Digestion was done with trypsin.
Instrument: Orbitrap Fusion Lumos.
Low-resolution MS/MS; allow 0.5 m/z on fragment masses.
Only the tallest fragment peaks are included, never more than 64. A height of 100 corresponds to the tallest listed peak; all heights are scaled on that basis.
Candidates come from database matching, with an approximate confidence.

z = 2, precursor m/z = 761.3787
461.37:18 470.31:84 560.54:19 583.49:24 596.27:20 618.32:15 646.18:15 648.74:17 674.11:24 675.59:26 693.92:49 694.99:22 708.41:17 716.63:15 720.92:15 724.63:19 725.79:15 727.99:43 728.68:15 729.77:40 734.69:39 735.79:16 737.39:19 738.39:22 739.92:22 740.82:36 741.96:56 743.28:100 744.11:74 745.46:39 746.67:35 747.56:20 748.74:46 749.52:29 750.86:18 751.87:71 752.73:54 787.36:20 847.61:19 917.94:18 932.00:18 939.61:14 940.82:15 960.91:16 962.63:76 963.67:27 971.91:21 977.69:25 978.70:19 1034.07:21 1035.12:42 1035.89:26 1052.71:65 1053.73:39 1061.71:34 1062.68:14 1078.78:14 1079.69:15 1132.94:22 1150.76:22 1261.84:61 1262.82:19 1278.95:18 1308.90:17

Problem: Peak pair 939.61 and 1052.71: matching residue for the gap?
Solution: Between the peaks lies a gap of 113.10, matching leucine or isoleucine (L/I), for which the residue mass is 113.08.

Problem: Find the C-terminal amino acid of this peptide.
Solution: Lysine, symbol K.

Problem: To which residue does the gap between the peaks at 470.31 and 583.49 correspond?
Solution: Spacing 113.18 -> leucine or isoleucine (L/I), residue mass 113.08.

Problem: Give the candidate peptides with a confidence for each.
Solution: LM(+15.99)EAVDTYIPEPK
Confidence: 99%

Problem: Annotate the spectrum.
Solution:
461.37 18 b4
470.31 84 y4
560.54 19 b5
583.49 24 y5
596.27 20 ?
618.32 15 ?
646.18 15 ?
648.74 17 ?
674.11 24 ?
675.59 26 b6
693.92 49 ?
694.99 22 ?
708.41 17 ?
716.63 15 ?
720.92 15 ?
724.63 19 ?
725.79 15 ?
727.99 43 ?
728.68 15 ?
729.77 40 ?
734.69 39 ?
735.79 16 ?
737.39 19 ?
738.39 22 ?
739.92 22 ?
740.82 36 ?
741.96 56 ?
743.28 100 ?
744.11 74 ?
745.46 39 ?
746.67 35 ?
747.56 20 ?
748.74 46 ?
749.52 29 ?
750.86 18 ?
751.87 71 ?
752.73 54 ?
787.36 20 ?
847.61 19 y7
917.94 18 ?
932.00 18 ?
939.61 14 b8
940.82 15 ?
960.91 16 ?
962.63 76 y8
963.67 27 y8 isotope
971.91 21 ?
977.69 25 ?
978.70 19 ?
1034.07 21 ?
1035.12 42 ?
1035.89 26 ?
1052.71 65 b9
1053.73 39 b9 isotope
1061.71 34 y9
1062.68 14 y9 isotope
1078.78 14 ?
1079.69 15 ?
1132.94 22 ?
1150.76 22 ?
1261.84 61 y11
1262.82 19 y11 isotope
1278.95 18 ?
1308.90 17 ?

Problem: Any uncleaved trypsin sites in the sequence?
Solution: There are none.

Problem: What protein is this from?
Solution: Elongation factor Tu (SELMODRAFT_153081, D8S6G0), residues 192 to 204.